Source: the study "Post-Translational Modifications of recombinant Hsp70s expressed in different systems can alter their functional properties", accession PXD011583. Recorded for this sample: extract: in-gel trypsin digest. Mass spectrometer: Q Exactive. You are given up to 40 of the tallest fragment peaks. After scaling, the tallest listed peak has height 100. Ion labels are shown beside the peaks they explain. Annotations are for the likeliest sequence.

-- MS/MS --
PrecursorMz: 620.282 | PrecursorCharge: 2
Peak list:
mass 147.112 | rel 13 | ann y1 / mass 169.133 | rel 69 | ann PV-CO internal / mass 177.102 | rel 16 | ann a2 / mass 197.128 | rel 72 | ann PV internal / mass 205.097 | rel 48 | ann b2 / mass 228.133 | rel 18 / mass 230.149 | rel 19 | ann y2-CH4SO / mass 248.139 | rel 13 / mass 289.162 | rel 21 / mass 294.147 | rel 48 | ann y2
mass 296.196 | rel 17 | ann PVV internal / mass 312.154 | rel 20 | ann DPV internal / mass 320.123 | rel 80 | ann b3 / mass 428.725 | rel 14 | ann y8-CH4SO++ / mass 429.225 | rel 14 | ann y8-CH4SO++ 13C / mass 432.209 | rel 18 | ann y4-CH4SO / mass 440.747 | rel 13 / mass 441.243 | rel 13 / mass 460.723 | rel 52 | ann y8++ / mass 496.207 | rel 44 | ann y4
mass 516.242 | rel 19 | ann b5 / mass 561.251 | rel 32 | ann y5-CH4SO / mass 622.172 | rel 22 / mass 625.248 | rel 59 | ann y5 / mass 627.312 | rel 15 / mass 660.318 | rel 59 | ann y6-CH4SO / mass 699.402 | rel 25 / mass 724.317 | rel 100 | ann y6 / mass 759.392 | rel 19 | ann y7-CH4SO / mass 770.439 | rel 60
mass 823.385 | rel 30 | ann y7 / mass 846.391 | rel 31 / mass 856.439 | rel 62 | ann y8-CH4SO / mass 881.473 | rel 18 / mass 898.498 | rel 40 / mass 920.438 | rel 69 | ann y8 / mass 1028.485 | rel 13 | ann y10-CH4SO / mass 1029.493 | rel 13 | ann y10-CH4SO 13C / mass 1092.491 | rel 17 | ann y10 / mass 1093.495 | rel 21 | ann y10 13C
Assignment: FGDPVVQ[Deamidated]SDM[Oxidation]K
Certainty: secure
PTMs: deamidation on Q7 and oxidation on M10; Molecular formula: C53H82N12O20S; Matched intensity: 79%; Cleavages seen: 9 of 10; Neutral mass: 1238.549 Da